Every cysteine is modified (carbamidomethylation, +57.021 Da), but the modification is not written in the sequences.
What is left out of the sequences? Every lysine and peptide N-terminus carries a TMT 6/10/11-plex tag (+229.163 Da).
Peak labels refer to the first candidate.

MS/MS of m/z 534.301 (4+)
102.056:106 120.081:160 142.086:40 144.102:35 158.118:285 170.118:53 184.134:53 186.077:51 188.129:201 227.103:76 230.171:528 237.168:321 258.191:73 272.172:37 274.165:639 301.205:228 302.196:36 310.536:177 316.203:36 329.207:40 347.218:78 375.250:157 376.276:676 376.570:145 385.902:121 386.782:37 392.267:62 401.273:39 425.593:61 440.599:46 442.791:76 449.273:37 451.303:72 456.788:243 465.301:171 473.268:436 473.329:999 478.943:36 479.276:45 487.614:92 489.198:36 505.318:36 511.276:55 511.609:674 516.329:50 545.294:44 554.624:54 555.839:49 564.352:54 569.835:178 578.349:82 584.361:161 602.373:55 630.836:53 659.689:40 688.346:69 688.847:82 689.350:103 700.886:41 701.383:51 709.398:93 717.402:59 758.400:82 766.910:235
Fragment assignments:
Imm-E: 102.056
Imm-F: 120.081
internal EP: 227.103
intact tag: 230.171
y2++: 237.168
b4+++: 310.536
y1+: 376.276
b6+++: 385.902
b3-NH3++: 392.267
b4-NH3++: 456.788
b4++: 465.301
b8+++: 473.268
y2+: 473.329
internal PEFD: 489.198
b5-NH3++: 505.318
b9+++: 511.609
b10+++: 554.624
b6-NH3++: 569.835
b6++: 578.349
y3-H2O+: 584.361
y3+: 602.373
b8-NH3++: 700.886
b8-NH3++ iso1: 701.383
b8++: 709.398
y4+: 717.402
b9-NH3++: 758.400
b9++: 766.910
Putative peptide: GRKEPEFDDEPK (near certain, 98%)
Mods: only the fixed ones | Formula: C86[13C]12H155N20[15N]3O29 | Calculated monoisotopic mass: 2133.1675 Da | Bond coverage: 6 of 11 | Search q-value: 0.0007 | Protein match: Thyroid hormone receptor-associated protein 3 (Thrap3, Q569Z6) | Position in protein: 437-448 | Organism: Mus musculus | Measured neutral mass: 2133.175 Da | Residues whose order the peaks leave open: G1-E4, P5-E6, F7-D8

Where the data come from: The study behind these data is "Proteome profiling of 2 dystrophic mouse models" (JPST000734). Organism(s): Mus musculus. Sample details: strain: C57BL/6 background; material: tibialis anterior muscle; health: mixed: healthy and Duchenne muscular dystrophy models; time: 16 weeks of age; multiplexed genotypes: wild type, mdx, mdx52 (3 mice each); fraction: IEF fraction 63. The enzyme used for digestion was trypsin. Acquisition: HCD on Q Exactive.